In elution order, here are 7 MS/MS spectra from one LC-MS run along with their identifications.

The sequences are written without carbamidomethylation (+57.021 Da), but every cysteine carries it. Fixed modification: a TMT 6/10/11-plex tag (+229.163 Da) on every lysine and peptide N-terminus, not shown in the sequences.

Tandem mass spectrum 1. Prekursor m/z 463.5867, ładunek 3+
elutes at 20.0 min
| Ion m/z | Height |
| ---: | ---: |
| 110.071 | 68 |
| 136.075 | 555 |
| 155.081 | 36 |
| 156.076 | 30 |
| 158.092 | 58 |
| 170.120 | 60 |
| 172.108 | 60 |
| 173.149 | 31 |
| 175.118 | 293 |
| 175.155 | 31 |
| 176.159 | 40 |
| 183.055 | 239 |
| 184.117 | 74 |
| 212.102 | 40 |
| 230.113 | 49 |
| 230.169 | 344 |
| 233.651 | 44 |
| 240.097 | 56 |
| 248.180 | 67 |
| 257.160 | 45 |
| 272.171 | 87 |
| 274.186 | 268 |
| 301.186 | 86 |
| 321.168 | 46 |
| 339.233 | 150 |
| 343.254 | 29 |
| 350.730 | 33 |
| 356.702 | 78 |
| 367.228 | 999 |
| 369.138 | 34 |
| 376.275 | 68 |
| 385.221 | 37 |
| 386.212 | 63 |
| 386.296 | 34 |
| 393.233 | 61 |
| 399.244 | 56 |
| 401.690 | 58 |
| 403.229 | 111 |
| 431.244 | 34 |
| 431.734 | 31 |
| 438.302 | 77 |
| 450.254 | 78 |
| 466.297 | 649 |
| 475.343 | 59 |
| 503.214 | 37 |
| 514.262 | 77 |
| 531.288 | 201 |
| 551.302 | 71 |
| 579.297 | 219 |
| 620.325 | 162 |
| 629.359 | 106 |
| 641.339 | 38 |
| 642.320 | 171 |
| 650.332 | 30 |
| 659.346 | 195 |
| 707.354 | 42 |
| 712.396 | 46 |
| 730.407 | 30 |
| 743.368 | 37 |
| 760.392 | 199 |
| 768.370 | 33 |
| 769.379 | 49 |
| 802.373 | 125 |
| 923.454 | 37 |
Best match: HVYTQQEVR
Certainty: secure, 99%
Alternatives: none close
Modifications: only the fixed ones | Chemical formula: C58[13C]4H98N17[15N]O18
Annotated peaks:
367.23 → b1
466.30 → b2
136.08 → immonium Y
230.17 → whole tag
175.12 → y1
274.19 → y2
531.29 → y4
760.39 → y6
659.35 → y5
642.32 → y5-NH3
339.23 → a1
403.23 → y3
629.36 → b3
356.70 → b4-H2O++
514.26 → y4-NH3
438.30 → a2
184.12 → b1++
110.07 → immonium H
158.09 → y1-NH3
230.11 → int(TQ)
712.40 → b4-H2O
321.17 → y5-H2O++
257.16 → y2-NH3
233.65 → b2++
212.10 → int(TQ-H2O)
641.34 → y5-H2O
923.45 → y7
743.37 → y6-NH3
385.22 → y3-H2O
730.41 → b4

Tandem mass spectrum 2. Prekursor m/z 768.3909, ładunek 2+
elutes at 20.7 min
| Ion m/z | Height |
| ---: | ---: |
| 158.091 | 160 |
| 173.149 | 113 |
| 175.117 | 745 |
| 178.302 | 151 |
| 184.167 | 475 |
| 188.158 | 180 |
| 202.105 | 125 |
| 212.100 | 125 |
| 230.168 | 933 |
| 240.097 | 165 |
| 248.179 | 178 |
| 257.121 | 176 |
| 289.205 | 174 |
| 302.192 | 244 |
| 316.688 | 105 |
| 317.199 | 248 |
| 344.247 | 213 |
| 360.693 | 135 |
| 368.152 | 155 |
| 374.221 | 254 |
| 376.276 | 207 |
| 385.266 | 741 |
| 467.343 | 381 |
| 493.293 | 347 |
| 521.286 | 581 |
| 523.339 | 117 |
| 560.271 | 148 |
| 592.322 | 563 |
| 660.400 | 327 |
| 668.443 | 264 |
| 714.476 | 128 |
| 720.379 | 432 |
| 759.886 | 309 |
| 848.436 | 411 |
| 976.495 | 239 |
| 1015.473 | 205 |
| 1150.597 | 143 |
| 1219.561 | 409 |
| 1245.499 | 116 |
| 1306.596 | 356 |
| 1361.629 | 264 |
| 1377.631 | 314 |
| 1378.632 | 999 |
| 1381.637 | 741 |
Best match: SGFAQQQQQER
Certainty: secure, 99%
Alternatives: none close
Modifications: only the fixed ones | Chemical formula: C61[13C]4H103N20[15N]O22
Annotated peaks:
230.17 → whole tag
175.12 → y1
521.29 → b3
592.32 → b4
720.38 → b5
848.44 → b6
1219.56 → y10
493.29 → a3
374.22 → b2
317.20 → b1
976.50 → b7
1015.47 → y8
289.21 → a1
158.09 → y1-NH3
560.27 → y4

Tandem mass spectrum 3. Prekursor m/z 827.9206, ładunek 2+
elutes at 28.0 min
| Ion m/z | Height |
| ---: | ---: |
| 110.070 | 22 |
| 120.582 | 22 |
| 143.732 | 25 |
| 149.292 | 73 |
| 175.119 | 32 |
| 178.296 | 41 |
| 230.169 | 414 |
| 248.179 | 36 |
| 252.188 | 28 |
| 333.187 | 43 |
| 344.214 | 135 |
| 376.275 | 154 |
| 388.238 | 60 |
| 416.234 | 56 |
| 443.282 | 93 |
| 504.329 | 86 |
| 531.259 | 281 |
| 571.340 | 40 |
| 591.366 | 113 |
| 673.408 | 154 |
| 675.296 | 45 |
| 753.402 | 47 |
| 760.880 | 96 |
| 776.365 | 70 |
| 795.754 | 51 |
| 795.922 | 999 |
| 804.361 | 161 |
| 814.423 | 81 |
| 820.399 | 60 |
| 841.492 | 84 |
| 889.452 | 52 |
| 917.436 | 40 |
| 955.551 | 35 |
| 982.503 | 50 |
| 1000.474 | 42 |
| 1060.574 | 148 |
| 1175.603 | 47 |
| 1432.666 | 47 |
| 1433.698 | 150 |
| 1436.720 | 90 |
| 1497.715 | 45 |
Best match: GEDGSELM[Oxidation]SQK
Certainty: secure, 99%
Alternatives: none close
Modifications: oxidation on M8 | Chemical formula: C62[13C]8H117N15[15N]2O26S
Annotated peaks:
795.92 → p-CH4SO++
230.17 → whole tag
531.26 → b3
804.36 → b6
376.28 → y1
591.37 → y3
504.33 → y2
776.37 → a6
388.24 → a2
416.23 → b2
1175.60 → y9-CH4SO
1000.47 → b8-CH4SO
917.44 → b7
Looks chimeric with: NVQENPAPAEK (2+), giving b2 443.28, b3 571.34, y4 673.41, b5 814.42, y6 841.49

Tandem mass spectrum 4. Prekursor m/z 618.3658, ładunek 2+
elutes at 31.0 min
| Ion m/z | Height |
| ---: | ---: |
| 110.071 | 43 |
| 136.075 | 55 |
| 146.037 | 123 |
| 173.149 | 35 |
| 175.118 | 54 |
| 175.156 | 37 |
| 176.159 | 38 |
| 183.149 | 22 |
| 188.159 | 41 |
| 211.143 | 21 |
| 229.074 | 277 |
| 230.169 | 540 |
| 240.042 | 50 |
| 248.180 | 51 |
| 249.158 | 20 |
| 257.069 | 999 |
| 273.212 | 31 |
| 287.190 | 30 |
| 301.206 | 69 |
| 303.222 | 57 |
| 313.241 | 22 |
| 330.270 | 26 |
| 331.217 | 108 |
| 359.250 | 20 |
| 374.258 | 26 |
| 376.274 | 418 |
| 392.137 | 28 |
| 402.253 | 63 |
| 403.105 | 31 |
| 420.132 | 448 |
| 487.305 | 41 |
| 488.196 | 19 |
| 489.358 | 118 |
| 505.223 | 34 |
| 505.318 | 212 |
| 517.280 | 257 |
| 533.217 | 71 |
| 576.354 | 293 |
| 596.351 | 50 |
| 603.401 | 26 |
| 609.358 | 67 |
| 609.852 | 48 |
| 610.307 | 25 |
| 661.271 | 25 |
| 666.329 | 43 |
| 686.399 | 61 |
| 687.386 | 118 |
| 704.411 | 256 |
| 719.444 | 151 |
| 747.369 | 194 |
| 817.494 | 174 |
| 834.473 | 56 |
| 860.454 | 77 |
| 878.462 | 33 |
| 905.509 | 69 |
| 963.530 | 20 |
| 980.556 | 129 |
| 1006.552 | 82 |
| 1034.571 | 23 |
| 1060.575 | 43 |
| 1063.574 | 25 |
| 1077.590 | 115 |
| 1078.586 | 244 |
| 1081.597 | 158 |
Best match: TADTEIK
Certainty: probable, 90%
Alternatives: none close
Modifications: only the fixed ones | Chemical formula: C48[13C]8H96N10[15N]2O18
Annotated peaks:
230.17 → whole tag
376.27 → y1
517.28 → b3
747.37 → b5
719.44 → y4
489.36 → y2
331.22 → b1
860.45 → b6
905.51 → y6
609.36 → p-H2O++
402.25 → b2
303.22 → a1
834.47 → y5
609.85 → p-NH3++
374.26 → a2
359.25 → y1-NH3

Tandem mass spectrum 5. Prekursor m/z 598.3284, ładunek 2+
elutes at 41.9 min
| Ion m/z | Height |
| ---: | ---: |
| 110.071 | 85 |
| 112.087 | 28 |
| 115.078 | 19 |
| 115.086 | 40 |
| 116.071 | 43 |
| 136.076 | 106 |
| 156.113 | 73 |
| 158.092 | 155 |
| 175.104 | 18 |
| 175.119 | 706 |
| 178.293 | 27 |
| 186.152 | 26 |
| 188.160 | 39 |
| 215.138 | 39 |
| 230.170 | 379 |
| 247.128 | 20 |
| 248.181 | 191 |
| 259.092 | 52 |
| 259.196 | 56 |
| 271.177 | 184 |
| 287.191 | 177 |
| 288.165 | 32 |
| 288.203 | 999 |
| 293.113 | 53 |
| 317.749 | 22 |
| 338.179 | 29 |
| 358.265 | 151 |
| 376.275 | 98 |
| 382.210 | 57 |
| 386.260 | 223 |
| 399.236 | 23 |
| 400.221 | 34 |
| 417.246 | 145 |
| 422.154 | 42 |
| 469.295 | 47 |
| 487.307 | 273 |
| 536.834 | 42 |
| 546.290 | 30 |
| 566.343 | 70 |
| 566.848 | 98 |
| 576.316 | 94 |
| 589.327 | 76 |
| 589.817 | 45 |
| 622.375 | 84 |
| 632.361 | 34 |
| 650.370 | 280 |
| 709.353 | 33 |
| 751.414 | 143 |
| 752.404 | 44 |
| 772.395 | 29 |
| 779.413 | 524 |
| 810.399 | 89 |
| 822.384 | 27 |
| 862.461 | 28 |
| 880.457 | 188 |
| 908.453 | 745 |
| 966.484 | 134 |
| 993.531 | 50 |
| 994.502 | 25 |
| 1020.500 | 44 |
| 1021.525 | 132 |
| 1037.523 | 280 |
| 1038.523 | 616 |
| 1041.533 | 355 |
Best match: GVTYEELR
Certainty: secure, 99%
Alternatives: none close
Modifications: only the fixed ones | Chemical formula: C50[13C]4H87N12[15N]O17
Annotated peaks:
288.20 → y2
908.45 → b6
175.12 → y1
779.41 → b5
230.17 → whole tag
650.37 → b4
487.31 → b3
386.26 → b2
880.46 → a6
271.18 → y2-NH3
287.19 → b1
158.09 → y1-NH3
358.27 → a2
417.25 → y3
751.41 → a5
136.08 → immonium Y
810.40 → y6
622.38 → a4
589.33 → p-H2O++
259.20 → a1
293.11 → int(YE)
259.09 → int(EE)
469.30 → b3-H2O
589.82 → p-NH3++
422.15 → int(YEE)
400.22 → y3-NH3
632.36 → b4-H2O
709.35 → y5
546.29 → y4
112.09 → immonium R-NH3
399.24 → y3-H2O

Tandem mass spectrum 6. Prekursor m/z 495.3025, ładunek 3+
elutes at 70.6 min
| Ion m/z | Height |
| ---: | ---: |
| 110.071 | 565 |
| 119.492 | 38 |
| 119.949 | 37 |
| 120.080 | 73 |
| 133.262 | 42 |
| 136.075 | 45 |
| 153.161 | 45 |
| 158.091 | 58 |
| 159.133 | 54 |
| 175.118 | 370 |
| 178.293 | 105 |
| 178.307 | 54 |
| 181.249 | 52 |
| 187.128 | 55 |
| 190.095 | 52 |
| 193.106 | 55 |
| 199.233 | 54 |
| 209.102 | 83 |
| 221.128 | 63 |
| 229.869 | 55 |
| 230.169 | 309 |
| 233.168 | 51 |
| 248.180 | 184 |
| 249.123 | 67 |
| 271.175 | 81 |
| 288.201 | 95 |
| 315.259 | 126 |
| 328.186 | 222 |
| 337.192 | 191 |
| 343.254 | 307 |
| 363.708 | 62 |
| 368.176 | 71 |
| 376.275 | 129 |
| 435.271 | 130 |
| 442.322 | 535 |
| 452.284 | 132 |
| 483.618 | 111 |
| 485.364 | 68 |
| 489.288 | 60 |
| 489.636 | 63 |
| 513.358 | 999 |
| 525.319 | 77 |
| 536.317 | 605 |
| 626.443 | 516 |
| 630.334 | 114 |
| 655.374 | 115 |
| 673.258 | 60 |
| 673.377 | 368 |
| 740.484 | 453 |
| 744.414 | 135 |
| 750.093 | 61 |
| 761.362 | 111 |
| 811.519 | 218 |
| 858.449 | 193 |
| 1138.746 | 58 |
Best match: IVALNAHTFLR
Certainty: secure, 99%
Alternatives: none close
Modifications: only the fixed ones | Chemical formula: C66[13C]4H115N18[15N]O16
Annotated peaks:
513.36 → b3
536.32 → y4
110.07 → immonium H
442.32 → b2
626.44 → b4
740.48 → b5
175.12 → y1
673.38 → y5
230.17 → whole tag
343.25 → b1
328.19 → y5-H2O++
811.52 → b6
858.45 → y7
337.19 → y5++
744.41 → y6
435.27 → y3
315.26 → a1
655.37 → y5-H2O
288.20 → y2
209.10 → int(AH)
271.18 → y2-NH3
525.32 → b8++
120.08 → immonium F
485.36 → a3
249.12 → int(TF)
221.13 → int(TF-CO)
363.71 → y6-H2O++
158.09 → y1-NH3

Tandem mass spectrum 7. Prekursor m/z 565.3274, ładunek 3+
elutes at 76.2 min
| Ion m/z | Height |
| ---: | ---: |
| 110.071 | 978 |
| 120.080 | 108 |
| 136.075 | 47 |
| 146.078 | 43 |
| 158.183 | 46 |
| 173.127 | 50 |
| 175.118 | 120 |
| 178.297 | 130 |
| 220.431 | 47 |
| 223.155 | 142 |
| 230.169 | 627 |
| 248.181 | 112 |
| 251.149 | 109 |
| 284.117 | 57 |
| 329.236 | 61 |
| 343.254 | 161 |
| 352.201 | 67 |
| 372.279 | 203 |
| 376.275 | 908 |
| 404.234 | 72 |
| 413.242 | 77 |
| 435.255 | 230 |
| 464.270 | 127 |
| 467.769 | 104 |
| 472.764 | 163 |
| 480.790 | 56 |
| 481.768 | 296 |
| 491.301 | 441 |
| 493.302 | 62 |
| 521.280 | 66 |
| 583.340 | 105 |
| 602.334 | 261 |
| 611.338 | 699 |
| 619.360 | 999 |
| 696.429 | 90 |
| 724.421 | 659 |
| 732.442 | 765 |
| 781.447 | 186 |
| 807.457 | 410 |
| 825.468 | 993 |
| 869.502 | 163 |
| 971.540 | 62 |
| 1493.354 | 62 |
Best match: FSFITHLQDK
Certainty: secure, 99%
Alternatives: none close
Modifications: only the fixed ones | Chemical formula: C74[13C]8H126N16[15N]2O20
Annotated peaks:
619.36 → y3
825.47 → b5
110.07 → immonium H
376.28 → y1
732.44 → y4
611.34 → b3
724.42 → b4
230.17 → whole tag
491.30 → y2
807.46 → b5-H2O
481.77 → b6++
602.33 → b8++
435.26 → y5++
472.76 → b6-H2O++
869.50 → y5
223.16 → int(HL-CO)
464.27 → b2
251.15 → int(HL)
120.08 → immonium F
583.34 → a3
696.43 → a4

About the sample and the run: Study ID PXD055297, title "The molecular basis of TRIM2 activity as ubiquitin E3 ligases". Species in the dataset: Homo sapiens and Mus musculus. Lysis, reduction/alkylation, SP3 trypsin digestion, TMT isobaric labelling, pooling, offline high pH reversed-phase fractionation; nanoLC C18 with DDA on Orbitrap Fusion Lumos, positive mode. Sample conditions: method: TMT isobaric labelling, high pH reversed-phase fractionation, nanoLC-MS/MS DDA; fraction: fraction 7. Enzyme used for proteolysis: trypsin. Fragmentation was carried out by HCD.